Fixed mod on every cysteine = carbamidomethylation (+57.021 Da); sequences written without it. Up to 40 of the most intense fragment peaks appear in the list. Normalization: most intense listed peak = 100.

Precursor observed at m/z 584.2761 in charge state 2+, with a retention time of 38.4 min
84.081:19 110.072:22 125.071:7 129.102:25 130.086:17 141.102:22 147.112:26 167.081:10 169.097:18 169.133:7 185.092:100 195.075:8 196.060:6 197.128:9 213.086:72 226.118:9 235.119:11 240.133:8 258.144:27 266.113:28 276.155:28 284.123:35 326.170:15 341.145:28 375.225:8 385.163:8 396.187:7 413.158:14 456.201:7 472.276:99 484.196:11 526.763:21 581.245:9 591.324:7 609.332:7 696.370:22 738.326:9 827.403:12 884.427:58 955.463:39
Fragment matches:
mz,ion
84.081,immonium K-NH3
110.072,immonium H
129.102,y1-H2O
130.086,y1-NH3
141.102,PA-CO internal
147.112,y1
169.097,PA internal
169.133,PV-CO internal
185.092,a2
195.075,b2-H2O
197.128,PV internal
213.086,b2
226.118,PAG internal
235.119,HP internal
258.144,y2-H2O
266.113,b3-H2O
276.155,y2
284.123,b3
326.170,PVE internal
341.145,b4
375.225,y3
413.158,GMSH internal
472.276,y4
526.763,y10(2+)
581.245,PAGMSH internal
591.324,y5-H2O
609.332,y5
696.370,y6
827.403,y7
884.427,y8
955.463,y9
Hits: {"DPAGMSHPVEK": "99%"}
Calculated mass: 1166.5390 Da; Mass error: -1.2 ppm; Intensity explained: 92%; Bond coverage: 10 of 10; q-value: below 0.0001; Observed mass: 1166.538 Da; Order taken from the database: none

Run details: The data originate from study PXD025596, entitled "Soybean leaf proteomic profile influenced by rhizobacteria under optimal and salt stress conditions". The sample is from Glycine max. The sample: material: leaf; setting: growth chamber, vermiculite; time: 28 days after planting. Protease: trypsin. Spectra were acquired on Q Exactive HF.